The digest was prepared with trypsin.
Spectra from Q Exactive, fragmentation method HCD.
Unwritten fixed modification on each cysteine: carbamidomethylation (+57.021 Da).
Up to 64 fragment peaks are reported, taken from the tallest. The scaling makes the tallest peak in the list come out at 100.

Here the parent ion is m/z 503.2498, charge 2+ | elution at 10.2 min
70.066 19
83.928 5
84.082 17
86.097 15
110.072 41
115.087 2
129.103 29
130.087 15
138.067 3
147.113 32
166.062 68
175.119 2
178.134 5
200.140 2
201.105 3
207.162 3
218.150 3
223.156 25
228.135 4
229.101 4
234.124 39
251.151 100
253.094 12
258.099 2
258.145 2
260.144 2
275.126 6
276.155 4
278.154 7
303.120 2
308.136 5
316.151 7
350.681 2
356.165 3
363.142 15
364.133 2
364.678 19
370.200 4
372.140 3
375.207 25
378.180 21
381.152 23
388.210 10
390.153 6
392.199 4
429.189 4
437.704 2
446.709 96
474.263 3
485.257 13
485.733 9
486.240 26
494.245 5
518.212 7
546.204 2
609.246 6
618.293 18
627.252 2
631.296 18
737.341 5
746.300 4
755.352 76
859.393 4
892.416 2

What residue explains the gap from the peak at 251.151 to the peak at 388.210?
Observed difference: 137.059. Matching residue: histidine (H). Residue mass: 137.059.

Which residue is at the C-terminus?
K = lysine.

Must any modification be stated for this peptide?
Nope.

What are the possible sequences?
#1 IHHDQPMK - 99%

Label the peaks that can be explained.
b2 (251.151), y7++ (446.709), y6 (755.352), H immonium (110.072), y1 (147.113), y1-H2O (129.103), y4-NH3 (486.240), y3 (375.207), a2 (223.156), internal HDQ (381.152), y6++ (378.180), b6++ (364.678), P immonium (70.066), b5 (631.296), y5 (618.293), K-NH3 immonium (84.082), y1-NH3 (130.087), L/I immonium (86.097), y4-H2O (485.257), internal HD (253.094), b3 (388.210), internal HHDQ (518.212), b5++ (316.151), y2 (278.154), internal HHD (390.153), internal HH (275.126), precursor-H2O++ (494.245), y6-H2O (737.341), b3-H2O (370.200), b7 (859.393), internal PM (229.101), internal PM-CO (201.105), b6-NH3++ (356.165), y7 (892.416), y2-H2O (260.144), y7-H2O++ (437.704)

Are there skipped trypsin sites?
No, none.